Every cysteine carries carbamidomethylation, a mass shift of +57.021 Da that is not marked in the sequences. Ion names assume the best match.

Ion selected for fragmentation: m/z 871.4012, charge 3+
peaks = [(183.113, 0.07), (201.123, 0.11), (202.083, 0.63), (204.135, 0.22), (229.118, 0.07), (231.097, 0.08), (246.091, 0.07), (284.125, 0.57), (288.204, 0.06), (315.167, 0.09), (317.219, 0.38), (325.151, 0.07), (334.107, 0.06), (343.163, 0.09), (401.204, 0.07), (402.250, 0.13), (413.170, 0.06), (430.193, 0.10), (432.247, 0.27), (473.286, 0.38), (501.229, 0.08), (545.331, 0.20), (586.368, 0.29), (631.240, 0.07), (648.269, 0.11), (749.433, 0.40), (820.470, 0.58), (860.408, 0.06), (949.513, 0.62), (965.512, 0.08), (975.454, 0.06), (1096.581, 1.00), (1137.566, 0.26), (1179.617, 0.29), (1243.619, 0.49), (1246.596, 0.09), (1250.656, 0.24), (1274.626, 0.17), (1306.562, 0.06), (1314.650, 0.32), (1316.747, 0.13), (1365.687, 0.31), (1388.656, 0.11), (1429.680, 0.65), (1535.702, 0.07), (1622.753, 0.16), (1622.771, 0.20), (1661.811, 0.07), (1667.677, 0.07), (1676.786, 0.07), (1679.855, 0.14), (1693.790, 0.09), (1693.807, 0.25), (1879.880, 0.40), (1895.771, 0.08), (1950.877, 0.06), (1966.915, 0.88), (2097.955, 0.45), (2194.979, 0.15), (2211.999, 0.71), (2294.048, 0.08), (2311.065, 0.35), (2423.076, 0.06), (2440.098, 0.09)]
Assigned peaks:
y2 +GK	204.135
y3 +L	317.219
y4 +D	432.247
y5 +L	545.331
y8 +CFI	965.512
y10 +GD	1137.566
y11 +H	1274.626
y12 +N	1388.656
y14 +SF	1622.771
y15 +A	1693.807
y16 +W	1879.880
y17 +S	1966.915
y18 +M	2097.955
y19 +N	2211.999
y20 +V	2311.065
y21 +E	2440.098
b4	401.204
y15-17	1676.786
y17-17^2	975.454
y19-17	2194.979
y20-17	2294.048
y21-17	2423.076
b3-18	284.125
internal-EV-28	201.123
internal-EV	229.118
internal-TE	231.097
internal-NM	246.091
internal-EVN-18	325.151
internal-EVN	343.163
Assignment: ATEVNMSWASFNHGDCFILDLGK
Estimated probability: 0.99
Formula: C115H170N30O36S2
Mass error: -0.7 ppm
Share of listed intensity explained: 45%
Bond coverage: 16 of 22
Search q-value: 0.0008
Source protein: Macrophage-capping protein (scinla, A0JMJ1)
Position in protein: 144-166
Protein's organism: Danio rerio
Observed mass: 2611.182 Da

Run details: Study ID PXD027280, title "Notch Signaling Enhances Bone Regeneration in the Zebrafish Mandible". The sample material stems from Danio rerio. Sample details: material: regenerating mandible tissue. Proteolysis: trypsin. Note that the instrument was Q Exactive HF. The software merged each recognised isotope cluster into one peak at charge 1.